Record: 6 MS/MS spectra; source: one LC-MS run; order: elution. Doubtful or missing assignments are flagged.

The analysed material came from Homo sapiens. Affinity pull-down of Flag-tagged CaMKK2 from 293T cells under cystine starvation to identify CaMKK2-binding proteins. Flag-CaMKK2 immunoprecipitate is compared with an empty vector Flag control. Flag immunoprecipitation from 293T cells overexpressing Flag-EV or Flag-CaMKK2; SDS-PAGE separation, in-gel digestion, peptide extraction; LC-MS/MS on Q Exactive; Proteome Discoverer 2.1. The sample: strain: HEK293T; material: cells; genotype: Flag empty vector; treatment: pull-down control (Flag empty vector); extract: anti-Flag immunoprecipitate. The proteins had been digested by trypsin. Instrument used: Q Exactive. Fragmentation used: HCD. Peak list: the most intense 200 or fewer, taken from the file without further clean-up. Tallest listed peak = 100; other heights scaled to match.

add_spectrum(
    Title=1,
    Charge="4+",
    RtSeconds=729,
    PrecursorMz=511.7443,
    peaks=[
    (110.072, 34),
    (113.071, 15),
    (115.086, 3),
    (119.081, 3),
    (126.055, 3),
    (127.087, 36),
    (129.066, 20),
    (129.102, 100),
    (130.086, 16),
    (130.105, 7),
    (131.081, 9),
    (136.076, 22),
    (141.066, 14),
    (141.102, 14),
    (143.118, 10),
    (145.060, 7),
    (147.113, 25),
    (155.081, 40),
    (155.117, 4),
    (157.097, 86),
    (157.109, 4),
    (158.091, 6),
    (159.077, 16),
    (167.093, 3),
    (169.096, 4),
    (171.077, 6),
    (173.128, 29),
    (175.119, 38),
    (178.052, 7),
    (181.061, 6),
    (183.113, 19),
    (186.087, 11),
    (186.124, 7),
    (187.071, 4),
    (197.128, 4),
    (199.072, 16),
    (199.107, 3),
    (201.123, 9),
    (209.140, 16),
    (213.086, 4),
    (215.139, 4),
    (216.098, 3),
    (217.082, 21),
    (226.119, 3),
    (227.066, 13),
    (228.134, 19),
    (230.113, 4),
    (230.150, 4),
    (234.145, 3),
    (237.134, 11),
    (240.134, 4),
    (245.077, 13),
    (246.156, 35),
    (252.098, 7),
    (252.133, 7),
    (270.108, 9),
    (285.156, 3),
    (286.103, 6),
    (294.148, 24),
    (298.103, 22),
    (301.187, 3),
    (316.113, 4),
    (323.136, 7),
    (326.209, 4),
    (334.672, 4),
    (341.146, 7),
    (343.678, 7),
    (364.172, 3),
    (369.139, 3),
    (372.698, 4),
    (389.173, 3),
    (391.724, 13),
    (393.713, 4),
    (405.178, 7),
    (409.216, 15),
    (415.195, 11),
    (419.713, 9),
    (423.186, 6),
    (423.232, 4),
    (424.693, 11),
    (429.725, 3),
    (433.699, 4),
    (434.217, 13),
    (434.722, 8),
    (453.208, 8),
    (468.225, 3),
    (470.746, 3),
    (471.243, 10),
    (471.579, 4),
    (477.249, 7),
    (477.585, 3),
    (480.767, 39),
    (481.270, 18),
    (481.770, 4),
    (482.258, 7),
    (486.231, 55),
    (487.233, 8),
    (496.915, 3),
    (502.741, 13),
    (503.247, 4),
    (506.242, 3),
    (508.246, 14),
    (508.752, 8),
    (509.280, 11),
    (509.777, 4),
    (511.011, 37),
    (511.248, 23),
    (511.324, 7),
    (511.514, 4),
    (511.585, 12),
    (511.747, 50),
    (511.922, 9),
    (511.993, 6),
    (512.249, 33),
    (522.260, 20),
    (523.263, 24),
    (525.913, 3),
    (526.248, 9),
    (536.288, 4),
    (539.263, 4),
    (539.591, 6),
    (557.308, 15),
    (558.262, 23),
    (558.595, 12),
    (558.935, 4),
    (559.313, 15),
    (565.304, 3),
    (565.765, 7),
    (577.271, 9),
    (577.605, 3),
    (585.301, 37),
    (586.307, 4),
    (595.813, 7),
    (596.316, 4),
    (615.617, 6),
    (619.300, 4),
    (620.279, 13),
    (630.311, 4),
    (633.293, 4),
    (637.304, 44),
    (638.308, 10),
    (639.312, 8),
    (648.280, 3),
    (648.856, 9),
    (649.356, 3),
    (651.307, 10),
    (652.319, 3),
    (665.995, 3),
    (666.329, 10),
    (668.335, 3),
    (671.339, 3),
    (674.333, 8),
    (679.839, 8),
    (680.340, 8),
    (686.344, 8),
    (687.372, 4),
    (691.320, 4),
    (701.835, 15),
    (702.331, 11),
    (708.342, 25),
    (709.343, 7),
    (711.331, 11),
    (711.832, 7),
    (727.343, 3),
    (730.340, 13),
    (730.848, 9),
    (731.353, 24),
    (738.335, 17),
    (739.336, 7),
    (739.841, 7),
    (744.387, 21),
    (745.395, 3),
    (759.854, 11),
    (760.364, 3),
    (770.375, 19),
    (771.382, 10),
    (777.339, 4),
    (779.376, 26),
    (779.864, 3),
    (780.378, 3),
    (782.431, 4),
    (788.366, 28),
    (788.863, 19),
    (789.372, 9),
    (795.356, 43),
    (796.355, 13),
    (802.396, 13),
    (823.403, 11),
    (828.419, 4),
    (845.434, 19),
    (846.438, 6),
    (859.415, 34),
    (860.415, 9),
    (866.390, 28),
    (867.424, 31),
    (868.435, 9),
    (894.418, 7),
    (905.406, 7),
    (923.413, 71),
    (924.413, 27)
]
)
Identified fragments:
* 110.072 = imm(H)
* 157.109 = y1-H2O
* 158.091 = y1-NH3
* 175.119 = y1
* 183.113 = b2-NH3
* 246.156 = y2
* 393.713 = y7++
* 506.242 = b10-H2O++
* 508.246 = y10++
* 508.752 = y10++ isotope
* 511.747 = precursor++++
* 539.263 = y16+++
* 558.262 = y17+++
* 558.595 = y17+++ isotope
* 565.765 = y11++
* 615.617 = y18+++
* 630.311 = y6
* 711.331 = y14++
* 711.832 = y14++ isotope
* 759.854 = y15++
Candidate peptides:
* KAD[+57.0215]GPPGPHDGGDRPSAEAR	0.15
* KADGPPGPH[+57.0215]DGGDRPSAEAR	0.10
* K[+57.0215]ADGPPGPHDGGDRPSAEAR	0.05
The fragments leave the site open.

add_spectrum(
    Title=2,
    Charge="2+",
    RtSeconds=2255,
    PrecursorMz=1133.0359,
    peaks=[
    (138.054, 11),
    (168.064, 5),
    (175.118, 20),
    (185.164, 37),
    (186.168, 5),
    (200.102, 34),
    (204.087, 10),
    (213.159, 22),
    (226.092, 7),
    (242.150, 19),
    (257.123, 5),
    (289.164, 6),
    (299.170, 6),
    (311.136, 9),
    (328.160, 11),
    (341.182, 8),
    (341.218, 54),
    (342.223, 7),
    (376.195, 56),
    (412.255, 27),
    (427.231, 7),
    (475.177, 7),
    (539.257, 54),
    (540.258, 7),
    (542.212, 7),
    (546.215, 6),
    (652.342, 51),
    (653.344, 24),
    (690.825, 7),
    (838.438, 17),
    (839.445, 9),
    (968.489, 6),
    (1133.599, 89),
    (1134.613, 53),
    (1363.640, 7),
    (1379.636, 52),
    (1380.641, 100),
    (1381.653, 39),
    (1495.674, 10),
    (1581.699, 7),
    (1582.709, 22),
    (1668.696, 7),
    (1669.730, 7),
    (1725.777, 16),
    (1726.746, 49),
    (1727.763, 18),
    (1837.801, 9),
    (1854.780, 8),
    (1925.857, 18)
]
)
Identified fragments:
* 175.118 = y1
* 185.164 = a2
* 186.168 = a2 isotope
* 200.102 = internal QA
* 213.159 = b2
* 242.150 = internal LQ
* 257.123 = internal AQG
* 289.164 = y2
* 328.160 = internal QAQ
* 341.218 = b3
* 342.223 = b3 isotope
* 376.195 = y3
* 412.255 = b4
* 539.257 = y4
* 540.258 = y4 isotope
* 542.212 = internal PE[+57.0215]EE
* 652.342 = y5
* 653.344 = y5 isotope
* 838.438 = y7
* 839.445 = y7 isotope
* 1379.636 = y11
* 1581.699 = y13
* 1725.777 = y15
Candidate peptides:
* VLQAQGSSDPE[+57.0215]EESVLYSNR	0.25
* VLQAQGSSDPEE[+57.0215]ESVLYSNR	0.25
* VLQAQGSSDPEEE[+57.0215]SVLYSNR	0.25
The fragments leave the site open.

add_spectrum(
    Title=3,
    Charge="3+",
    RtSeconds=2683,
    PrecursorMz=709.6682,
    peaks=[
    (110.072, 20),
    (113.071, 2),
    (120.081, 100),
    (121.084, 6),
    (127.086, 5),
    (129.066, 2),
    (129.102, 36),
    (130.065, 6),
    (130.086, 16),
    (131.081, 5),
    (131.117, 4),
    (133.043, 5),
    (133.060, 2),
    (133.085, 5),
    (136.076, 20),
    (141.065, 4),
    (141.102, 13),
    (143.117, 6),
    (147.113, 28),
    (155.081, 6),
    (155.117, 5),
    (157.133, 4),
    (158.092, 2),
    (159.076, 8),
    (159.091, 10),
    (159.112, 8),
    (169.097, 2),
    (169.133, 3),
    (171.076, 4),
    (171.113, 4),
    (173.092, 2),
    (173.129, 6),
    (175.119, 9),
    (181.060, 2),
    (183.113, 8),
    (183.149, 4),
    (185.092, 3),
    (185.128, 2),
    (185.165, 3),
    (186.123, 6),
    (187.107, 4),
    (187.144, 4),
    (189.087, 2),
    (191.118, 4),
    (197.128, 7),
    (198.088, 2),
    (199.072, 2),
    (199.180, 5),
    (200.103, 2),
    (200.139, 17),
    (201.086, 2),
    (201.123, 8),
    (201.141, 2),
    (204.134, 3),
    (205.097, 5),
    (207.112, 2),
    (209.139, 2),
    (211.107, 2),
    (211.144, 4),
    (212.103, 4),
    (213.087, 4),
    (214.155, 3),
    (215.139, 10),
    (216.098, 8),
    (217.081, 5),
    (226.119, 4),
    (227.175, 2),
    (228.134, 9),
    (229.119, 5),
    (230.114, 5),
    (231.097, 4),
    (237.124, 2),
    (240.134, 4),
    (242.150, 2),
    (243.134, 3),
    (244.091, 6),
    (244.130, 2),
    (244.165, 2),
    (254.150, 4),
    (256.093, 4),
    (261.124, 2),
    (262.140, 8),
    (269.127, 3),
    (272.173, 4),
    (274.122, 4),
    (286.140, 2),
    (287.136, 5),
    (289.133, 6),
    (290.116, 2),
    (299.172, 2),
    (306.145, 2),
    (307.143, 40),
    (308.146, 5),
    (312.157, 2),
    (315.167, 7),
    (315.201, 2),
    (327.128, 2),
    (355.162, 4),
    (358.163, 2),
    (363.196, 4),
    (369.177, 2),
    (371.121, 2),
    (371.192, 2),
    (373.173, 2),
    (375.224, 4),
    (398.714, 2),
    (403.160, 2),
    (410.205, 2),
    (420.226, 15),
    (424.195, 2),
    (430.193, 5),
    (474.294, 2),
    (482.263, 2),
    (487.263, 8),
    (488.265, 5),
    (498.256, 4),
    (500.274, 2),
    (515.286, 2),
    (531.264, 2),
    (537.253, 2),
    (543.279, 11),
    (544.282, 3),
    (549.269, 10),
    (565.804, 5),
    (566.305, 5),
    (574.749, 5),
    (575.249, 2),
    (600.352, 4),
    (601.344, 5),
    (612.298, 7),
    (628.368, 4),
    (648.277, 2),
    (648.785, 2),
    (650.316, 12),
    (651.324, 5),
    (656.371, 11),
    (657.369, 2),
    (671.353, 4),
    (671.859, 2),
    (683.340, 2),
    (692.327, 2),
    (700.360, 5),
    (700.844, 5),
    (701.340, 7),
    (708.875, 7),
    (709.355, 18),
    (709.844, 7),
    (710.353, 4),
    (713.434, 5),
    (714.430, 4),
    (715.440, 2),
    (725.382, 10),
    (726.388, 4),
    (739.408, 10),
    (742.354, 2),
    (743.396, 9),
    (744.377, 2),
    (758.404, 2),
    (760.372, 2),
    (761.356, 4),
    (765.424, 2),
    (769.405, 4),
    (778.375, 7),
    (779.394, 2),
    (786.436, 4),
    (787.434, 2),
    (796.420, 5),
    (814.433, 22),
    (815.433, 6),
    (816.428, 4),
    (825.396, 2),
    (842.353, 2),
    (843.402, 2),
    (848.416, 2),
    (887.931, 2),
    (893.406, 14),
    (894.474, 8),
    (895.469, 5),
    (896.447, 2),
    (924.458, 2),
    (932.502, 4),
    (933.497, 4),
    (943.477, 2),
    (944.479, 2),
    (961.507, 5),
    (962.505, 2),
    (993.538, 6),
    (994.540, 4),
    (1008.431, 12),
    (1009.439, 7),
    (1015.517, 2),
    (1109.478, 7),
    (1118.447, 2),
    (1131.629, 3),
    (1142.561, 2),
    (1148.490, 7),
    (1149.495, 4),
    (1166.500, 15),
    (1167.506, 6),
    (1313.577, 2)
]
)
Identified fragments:
* 120.081 = imm(F)
* 121.084 = imm(F) isotope
* 129.102 = y1-H2O
* 130.086 = y1-NH3
* 131.081 = internal SA-CO
* 133.043 = imm(C(cam))
* 141.065 = internal SA-H2O
* 147.113 = y1
* 159.076 = internal SA
* 173.129 = internal IS-CO
* 183.113 = internal IS-H2O
* 186.123 = b1
* 189.087 = internal TD-CO
* 199.072 = internal TD-H2O
* 199.180 = internal LI-CO
* 201.123 = internal IS
* 205.097 = internal FG
* 212.103 = internal QT-H2O
* 213.087 = internal TE-H2O
* 215.139 = internal EI-CO
* 216.098 = internal DQ-CO
* 217.081 = internal TD
* 227.175 = internal LI
* 229.119 = internal DL
* 230.114 = internal QT
* 231.097 = internal TE
* 243.134 = internal EI
* 244.091 = internal DQ
* 274.122 = internal IC[+57.0215]
* 289.133 = y2-H2O
* 290.116 = y2-NH3
* 306.145 = internal SAF
* 307.143 = y2
* 308.146 = y2 isotope
* 315.167 = b2
* 358.163 = internal EDL
* 363.196 = b6-H2O++
* 398.714 = b7-H2O++
* 420.226 = y3
* 430.193 = b3
* 515.286 = a4
* 531.264 = y4-H2O
* 543.279 = b4
* 544.282 = b4 isotope
* 549.269 = y4
* 574.749 = y10-H2O++
* 575.249 = y10-H2O++ isotope
* 648.277 = y11-H2O++
* 648.785 = y11-H2O++ isotope
* 650.316 = y5
* 651.324 = y5 isotope
* 725.382 = b6-H2O
* 726.388 = b6-H2O isotope
* 743.396 = b6
* 760.372 = y6-H2O
* 761.356 = y6-NH3
* 778.375 = y6
* 786.436 = a7
* 787.434 = a7 isotope
* 796.420 = b7-H2O
* 814.433 = b7
* 815.433 = b7 isotope
* 893.406 = y7
* 944.479 = b8-NH3
* 961.507 = b8
* 962.505 = b8 isotope
* 1008.431 = y8
* 1009.439 = y8 isotope
* 1109.478 = y9
* 1148.490 = y10-H2O
* 1149.495 = y10-H2O isotope
* 1166.500 = y10
* 1167.506 = y10 isotope
* 1313.577 = y11
Candidate peptides:
* [+57.0215]-KEDLISAFGTDDQTEIC[+57.0215]K	0.35
* KE[+57.0215]DLISAFGTDDQTEIC[+57.0215]K	0.20
* K[+57.0215]EDLISAFGTDDQTEIC[+57.0215]K	0.10
* KED[+57.0215]LISAFGTDDQTEIC[+57.0215]K	0.10
The fragments leave the site open.

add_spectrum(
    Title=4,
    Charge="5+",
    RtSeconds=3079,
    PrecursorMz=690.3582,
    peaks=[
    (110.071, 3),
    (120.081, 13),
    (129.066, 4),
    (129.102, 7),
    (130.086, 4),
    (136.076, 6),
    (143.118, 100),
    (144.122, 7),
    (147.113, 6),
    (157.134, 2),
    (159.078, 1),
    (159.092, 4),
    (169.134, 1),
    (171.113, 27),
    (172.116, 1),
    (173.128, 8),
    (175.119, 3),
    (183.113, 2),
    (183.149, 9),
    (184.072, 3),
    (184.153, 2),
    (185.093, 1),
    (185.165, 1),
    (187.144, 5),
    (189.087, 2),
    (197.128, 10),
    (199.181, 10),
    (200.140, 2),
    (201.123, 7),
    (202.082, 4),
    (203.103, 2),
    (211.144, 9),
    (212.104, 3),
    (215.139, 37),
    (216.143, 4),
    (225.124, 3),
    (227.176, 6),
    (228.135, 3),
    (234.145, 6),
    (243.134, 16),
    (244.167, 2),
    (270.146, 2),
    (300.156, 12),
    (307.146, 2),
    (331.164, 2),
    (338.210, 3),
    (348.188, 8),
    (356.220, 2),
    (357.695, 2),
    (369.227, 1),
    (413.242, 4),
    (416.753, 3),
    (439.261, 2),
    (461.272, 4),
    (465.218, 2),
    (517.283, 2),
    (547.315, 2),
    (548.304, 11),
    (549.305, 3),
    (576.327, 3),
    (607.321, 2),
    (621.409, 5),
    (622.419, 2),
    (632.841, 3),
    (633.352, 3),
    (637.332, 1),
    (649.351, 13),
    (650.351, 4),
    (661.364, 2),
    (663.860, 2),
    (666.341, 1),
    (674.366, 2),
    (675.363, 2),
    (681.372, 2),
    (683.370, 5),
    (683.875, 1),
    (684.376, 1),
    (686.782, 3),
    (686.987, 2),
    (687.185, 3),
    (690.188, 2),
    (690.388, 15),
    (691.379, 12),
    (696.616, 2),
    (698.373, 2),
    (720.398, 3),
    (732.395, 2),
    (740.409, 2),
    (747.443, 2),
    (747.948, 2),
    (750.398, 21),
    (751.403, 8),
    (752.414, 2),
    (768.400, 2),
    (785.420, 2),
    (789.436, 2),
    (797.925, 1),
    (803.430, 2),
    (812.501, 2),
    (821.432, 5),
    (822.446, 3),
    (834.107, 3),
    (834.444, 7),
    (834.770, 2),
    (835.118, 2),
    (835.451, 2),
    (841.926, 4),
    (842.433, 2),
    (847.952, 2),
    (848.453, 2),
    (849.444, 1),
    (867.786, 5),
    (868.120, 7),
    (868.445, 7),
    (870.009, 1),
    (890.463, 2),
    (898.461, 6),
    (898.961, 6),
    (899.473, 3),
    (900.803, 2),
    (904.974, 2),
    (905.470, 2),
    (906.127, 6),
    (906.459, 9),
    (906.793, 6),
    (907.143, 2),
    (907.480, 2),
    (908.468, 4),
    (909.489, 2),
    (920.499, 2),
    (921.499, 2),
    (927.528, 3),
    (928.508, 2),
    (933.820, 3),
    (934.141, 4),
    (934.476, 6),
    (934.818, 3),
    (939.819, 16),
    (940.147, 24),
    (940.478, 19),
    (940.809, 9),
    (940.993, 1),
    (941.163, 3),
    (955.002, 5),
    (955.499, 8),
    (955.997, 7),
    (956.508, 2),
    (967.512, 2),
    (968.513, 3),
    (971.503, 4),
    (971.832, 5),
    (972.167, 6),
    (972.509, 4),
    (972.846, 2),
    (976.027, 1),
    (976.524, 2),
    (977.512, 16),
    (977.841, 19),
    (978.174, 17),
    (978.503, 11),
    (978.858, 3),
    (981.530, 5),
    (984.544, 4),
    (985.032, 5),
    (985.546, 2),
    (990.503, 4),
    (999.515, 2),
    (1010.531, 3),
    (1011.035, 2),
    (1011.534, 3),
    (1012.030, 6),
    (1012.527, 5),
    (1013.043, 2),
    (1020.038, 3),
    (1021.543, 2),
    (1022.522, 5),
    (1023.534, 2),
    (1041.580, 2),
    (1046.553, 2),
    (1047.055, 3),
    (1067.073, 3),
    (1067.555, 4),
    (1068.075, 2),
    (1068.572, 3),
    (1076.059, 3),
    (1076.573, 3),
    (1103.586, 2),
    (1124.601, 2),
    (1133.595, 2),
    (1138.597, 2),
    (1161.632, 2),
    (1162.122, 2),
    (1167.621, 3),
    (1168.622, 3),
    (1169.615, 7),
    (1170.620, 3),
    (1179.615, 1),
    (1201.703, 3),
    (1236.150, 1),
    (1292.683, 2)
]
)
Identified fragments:
* 129.102 = y1-H2O
* 130.086 = y1-NH3
* 143.118 = a2
* 144.122 = a2 isotope
* 147.113 = y1
* 171.113 = b2
* 172.116 = b2 isotope
* 234.145 = y2
* 300.156 = b3
* 331.164 = y3-NH3
* 338.210 = internal IEI-H2O
* 348.188 = y3
* 356.220 = internal IEI
* 413.242 = b4
* 461.272 = y4
* 548.304 = y5
* 549.305 = y5 isotope
* 649.351 = y6
* 650.351 = y6 isotope
* 675.363 = y13++
* 732.395 = y7-H2O
* 750.398 = y7
* 751.403 = y7 isotope
* 803.430 = y8-H2O
* 821.432 = y8
* 890.463 = y9-H2O
* 908.468 = y9
* 933.820 = b25+++
Candidate peptides:
* GIEILTD[+57.0215]MSRPVELSDRETLLNSATTSLNSK	0.10
* GIEILTDMSRPVELSD[+57.0215]RETLLNSATTSLNSK	0.10
* GIEILTDMSRPVELSDRE[+57.0215]TLLNSATTSLNSK	0.05
* GIEILTDMSRPVE[+57.0215]LSDRETLLNSATTSLNSK	0.05
The fragments leave the site open.

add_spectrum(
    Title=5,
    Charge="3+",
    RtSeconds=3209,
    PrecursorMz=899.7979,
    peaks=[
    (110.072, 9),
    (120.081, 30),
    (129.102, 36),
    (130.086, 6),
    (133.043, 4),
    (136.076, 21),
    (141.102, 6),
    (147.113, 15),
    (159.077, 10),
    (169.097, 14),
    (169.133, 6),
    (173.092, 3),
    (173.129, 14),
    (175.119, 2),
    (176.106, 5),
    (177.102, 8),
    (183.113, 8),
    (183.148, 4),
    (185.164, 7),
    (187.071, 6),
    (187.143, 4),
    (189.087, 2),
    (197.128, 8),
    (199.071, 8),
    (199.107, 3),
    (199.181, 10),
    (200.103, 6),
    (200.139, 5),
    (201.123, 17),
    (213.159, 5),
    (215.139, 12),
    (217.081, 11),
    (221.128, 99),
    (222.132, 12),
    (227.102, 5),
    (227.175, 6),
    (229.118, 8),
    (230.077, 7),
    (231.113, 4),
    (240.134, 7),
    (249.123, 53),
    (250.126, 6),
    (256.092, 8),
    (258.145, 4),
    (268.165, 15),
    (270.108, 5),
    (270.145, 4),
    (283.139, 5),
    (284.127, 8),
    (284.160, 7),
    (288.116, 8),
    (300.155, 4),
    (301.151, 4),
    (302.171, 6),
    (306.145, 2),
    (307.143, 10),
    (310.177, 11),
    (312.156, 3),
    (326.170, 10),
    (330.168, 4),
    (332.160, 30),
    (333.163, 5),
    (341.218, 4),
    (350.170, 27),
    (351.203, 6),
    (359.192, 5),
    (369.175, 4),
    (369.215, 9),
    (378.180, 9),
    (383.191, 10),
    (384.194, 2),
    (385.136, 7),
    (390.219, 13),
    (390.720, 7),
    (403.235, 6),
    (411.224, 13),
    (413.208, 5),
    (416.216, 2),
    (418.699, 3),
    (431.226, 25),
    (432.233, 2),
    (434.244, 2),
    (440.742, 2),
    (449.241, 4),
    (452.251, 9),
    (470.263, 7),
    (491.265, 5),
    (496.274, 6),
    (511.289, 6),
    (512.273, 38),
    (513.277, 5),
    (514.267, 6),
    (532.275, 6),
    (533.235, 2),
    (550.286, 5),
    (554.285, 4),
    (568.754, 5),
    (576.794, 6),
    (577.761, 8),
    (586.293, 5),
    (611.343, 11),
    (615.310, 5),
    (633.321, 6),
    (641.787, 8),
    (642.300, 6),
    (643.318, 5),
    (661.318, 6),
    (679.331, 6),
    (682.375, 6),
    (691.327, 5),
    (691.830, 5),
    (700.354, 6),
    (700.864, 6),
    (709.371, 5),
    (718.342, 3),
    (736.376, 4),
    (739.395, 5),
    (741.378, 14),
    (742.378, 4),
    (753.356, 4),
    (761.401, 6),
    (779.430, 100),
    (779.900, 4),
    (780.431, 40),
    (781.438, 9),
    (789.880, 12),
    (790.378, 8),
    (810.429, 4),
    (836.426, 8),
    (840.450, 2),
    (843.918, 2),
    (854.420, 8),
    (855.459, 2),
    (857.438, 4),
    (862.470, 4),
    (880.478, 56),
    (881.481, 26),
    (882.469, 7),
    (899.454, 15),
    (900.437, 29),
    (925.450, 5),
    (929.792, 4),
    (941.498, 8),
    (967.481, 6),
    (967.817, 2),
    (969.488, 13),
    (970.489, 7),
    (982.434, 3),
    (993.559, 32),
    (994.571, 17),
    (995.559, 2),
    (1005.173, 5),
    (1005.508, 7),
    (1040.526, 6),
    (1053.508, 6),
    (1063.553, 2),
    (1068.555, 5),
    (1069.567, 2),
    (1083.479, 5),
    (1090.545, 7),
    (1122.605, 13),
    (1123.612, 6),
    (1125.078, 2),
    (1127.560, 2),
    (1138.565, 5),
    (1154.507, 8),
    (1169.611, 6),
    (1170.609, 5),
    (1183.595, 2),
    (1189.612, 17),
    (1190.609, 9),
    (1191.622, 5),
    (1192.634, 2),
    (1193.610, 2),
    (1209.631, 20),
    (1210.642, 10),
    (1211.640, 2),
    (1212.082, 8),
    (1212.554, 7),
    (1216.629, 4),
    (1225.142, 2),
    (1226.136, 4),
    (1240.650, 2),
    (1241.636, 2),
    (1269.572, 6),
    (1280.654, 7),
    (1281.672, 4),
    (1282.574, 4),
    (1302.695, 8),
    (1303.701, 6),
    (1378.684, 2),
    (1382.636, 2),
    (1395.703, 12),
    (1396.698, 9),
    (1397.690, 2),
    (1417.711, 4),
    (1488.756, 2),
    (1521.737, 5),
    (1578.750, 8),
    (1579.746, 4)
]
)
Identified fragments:
* 120.081 = imm(F)
* 129.102 = y1-H2O
* 130.086 = y1-NH3
* 136.076 = imm(Y)
* 141.102 = internal PA-CO
* 147.113 = y1
* 159.077 = internal AS
* 169.097 = internal PA
* 173.129 = internal TV-CO
* 183.113 = internal TV-H2O
* 185.164 = internal VI-CO
* 187.071 = internal DA
* 187.143 = internal LT-CO
* 189.087 = internal SE-CO
* 197.128 = internal LT-H2O
* 199.071 = internal SE-H2O
* 199.107 = internal TP
* 201.123 = internal TV
* 213.159 = internal VI
* 215.139 = internal LT
* 217.081 = internal SE
* 221.128 = a2
* 222.132 = a2 isotope
* 227.102 = internal PE
* 229.118 = internal EV
* 231.113 = b2-H2O
* 249.123 = b2
* 250.126 = b2 isotope
* 268.165 = internal PAV
* 270.145 = internal TPA
* 284.160 = internal TVT-H2O
* 300.155 = internal IDA
* 302.171 = internal TVT
* 310.177 = y2
* 312.156 = internal VTE-H2O
* 326.170 = internal PEV
* 330.168 = internal VTE
* 332.160 = b3-H2O
* 333.163 = b3-H2O isotope
* 350.170 = b3
* 369.215 = internal TPAV
* 390.219 = y7++
* 390.720 = y7++ isotope
* 411.224 = y3
* 416.216 = internal TEK[+57.0215]
* 431.226 = b4-H2O
* 432.233 = b4-H2O isotope
* 440.742 = y8++
* 449.241 = b4
* 470.263 = internal PAVTT
* 511.289 = internal K[+57.0215]PEV
* 512.273 = y4
* 513.277 = y4 isotope
* 532.275 = b5-H2O
* 550.286 = b5
* 554.285 = internal PEVID
* 611.343 = y5
* 633.321 = internal PAVTTY
* 661.318 = b6-H2O
* 679.331 = b6
* 682.375 = y6
* 700.354 = b12-H2O++
* 709.371 = b12++
* 736.376 = b13-NH3++
* 779.430 = y7
* 780.431 = y7 isotope
* 781.438 = y7 2nd isotope
* 843.918 = b15-H2O++
* 862.470 = y8-H2O
* 880.478 = y8
* 881.481 = y8 isotope
* 993.559 = y9
* 994.571 = y9 isotope
* 1090.545 = b9
* 1122.605 = y10
* 1123.612 = y10 isotope
* 1125.078 = y20++
* 1189.612 = b10
* 1190.609 = b10 isotope
* 1191.622 = b10 2nd isotope
* 1192.634 = b10 3rd isotope
* 1209.631 = y11
* 1210.642 = y11 isotope
* 1211.640 = y11 2nd isotope
* 1216.629 = y22-NH3++
* 1225.142 = y22++
* 1302.695 = b11
* 1303.701 = b11 isotope
* 1378.684 = y13-NH3
* 1395.703 = y13
* 1396.698 = y13 isotope
* 1397.690 = y13 2nd isotope
* 1417.711 = b12
* 1488.756 = b13
Candidate peptides:
* TFTVTEK[+57.0215]PEVIDASELTPAVTTYK	0.40
* TFTVTEKPE[+57.0215]VIDASELTPAVTTYK	0.30
The fragments leave the site open.

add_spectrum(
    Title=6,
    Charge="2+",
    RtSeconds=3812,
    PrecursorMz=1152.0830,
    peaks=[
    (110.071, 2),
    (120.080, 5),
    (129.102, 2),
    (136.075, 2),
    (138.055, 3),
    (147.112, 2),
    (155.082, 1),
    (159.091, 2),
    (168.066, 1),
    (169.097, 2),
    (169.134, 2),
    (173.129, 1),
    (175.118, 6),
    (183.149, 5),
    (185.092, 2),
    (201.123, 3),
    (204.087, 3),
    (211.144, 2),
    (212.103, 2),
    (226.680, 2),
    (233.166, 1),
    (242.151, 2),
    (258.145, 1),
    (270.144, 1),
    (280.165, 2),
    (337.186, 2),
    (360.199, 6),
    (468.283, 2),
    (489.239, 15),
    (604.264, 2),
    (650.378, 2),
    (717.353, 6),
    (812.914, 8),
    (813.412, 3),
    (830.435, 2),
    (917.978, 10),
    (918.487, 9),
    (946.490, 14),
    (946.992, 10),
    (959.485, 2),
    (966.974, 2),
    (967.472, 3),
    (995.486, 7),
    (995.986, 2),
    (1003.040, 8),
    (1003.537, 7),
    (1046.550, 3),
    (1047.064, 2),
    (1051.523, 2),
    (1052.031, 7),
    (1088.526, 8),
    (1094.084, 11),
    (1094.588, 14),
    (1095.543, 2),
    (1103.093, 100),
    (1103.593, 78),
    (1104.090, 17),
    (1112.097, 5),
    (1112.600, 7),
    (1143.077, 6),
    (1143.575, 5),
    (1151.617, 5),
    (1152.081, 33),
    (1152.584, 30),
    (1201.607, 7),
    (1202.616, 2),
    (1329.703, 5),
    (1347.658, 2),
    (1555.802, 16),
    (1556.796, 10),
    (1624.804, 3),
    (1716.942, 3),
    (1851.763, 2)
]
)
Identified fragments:
* 155.082 = internal GP
* 173.129 = a2
* 175.118 = y1
* 183.149 = internal PL-CO
* 201.123 = b2
* 211.144 = internal PL
* 258.145 = internal EK
* 360.199 = y3
* 468.283 = b5
* 489.239 = y4
* 604.264 = y5
* 650.378 = b7-H3PO4
* 717.353 = y6
* 812.914 = y14-H3PO4++
* 813.412 = y14-H3PO4++ isotope
* 830.435 = y7
* 917.978 = y16-H3PO4++
* 918.487 = y16-H3PO4++ isotope
* 946.490 = y17-H3PO4++
* 946.992 = y17-H3PO4++ isotope
* 959.485 = y8
* 966.974 = y16++
* 967.472 = y16++ isotope
* 995.486 = y17++
* 995.986 = y17++ isotope
* 1003.040 = y18-H3PO4++
* 1003.537 = y18-H3PO4++ isotope
* 1046.550 = y19-H3PO4++
* 1052.031 = y18++
* 1088.526 = y9
* 1095.543 = y19++
* 1103.093 = precursor-H3PO4++
* 1103.593 = precursor-H3PO4++ isotope
* 1104.090 = precursor-H3PO4++ 2nd isotope
* 1143.077 = precursor-H2O++
* 1143.575 = precursor-H2O++ isotope
* 1152.081 = precursor++
* 1152.584 = precursor++ isotope
* 1201.607 = y10
* 1202.616 = y10 isotope
* 1329.703 = y11
* 1555.802 = y13
* 1556.796 = y13 isotope
* 1624.804 = y14-H3PO4
* 1716.942 = b16-H3PO4
Candidate peptides:
* LSLGPLS[+79.9663]PEKLEEILDEANR	0.99
Mods: phosphorylation on S7 | Formula: C97H164N25O37P | Cleavages seen: 16 of 19